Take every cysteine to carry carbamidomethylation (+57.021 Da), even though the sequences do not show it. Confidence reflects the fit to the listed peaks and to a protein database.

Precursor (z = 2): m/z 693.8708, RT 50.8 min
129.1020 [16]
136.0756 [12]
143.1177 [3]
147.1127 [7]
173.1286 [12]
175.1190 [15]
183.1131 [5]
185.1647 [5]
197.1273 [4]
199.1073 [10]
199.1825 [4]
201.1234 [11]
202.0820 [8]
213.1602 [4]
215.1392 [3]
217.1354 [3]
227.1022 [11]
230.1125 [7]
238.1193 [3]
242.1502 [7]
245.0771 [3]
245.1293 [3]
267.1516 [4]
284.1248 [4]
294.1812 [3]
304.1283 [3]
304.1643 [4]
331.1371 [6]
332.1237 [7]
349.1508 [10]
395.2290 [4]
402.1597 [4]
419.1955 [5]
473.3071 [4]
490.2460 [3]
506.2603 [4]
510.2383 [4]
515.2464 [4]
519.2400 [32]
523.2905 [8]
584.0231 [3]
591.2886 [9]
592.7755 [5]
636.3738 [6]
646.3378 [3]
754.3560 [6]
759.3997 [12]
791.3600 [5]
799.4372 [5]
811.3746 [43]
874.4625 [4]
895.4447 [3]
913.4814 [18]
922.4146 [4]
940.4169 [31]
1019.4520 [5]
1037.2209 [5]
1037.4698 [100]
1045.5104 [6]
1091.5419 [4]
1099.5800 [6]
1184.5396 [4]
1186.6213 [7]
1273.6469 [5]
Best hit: LSSSVNYLQTFK
Confidence in the match: 99%
Mods: none; Molecular formula: C63H99N15O20; Calculated monoisotopic mass: 1385.7191 Da; Precursor error: +5.7 ppm; Bond coverage: 10 of 11; Measured neutral mass: 1385.727 Da
Identified fragments: 129.1020 -> y1-H2O, 136.0756 -> imm. Y, 147.1127 -> y1, 173.1286 -> a2, 183.1131 -> b2-H2O, 201.1234 -> b2, 294.1812 -> y2, 395.2290 -> y3, 506.2603 -> y4-NH3, 523.2905 -> y4, 636.3738 -> y5, 799.4372 -> y6, 913.4814 -> y7, 1099.5800 -> y9, 1186.6213 -> y10, 1273.6469 -> y11

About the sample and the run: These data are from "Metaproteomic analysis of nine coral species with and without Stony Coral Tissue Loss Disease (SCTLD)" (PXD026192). Experimental condition: organism: Diploria labyrinthiformis; material: coral nubbin (tissue with skeleton). Proteins were digested with trypsin. Which instrument? Orbitrap Fusion Lumos.